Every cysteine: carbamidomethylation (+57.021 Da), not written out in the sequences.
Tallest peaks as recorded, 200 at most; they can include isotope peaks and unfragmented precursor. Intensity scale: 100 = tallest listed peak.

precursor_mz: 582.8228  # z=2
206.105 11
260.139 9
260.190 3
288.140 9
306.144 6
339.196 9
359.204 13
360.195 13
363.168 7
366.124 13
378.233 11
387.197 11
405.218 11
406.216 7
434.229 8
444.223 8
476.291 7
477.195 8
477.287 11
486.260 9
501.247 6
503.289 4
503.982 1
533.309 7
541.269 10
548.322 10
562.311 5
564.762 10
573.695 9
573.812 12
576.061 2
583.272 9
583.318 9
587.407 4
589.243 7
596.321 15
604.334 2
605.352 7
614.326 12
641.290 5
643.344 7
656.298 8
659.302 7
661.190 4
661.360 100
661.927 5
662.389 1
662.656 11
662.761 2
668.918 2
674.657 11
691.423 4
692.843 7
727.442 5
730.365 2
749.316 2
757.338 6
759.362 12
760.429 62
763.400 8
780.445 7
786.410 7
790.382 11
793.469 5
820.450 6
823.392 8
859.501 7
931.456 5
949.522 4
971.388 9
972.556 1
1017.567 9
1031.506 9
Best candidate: FGTVVGGLTTGR, probability 0.99
Monoisotopic mass: 1163.6299 Da
Error: +1.0 ppm
Explained intensity: 34%
Backbone bonds with an ion: 6 of 11
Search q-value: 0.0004
Species: Chlamydomonas reinhardtii
Peak assignments: {"306.14": "b3", "387.20": "b4-H2O", "405.22": "b4", "434.23": "y4", "573.81": "p-H2O++", "604.33": "y6", "643.34": "y7-H2O", "661.36": "y7", "760.43": "y8", "859.50": "y9", "1017.57": "y11"}

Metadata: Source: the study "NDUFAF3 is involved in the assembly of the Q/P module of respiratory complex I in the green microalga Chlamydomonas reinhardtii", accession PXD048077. Source organism: Chlamydomonas reinhardtii. The sample: material: purified mitochondria; extract: immunoprecipitation eluate. Digestion: trypsin. Data acquired on Q Exactive.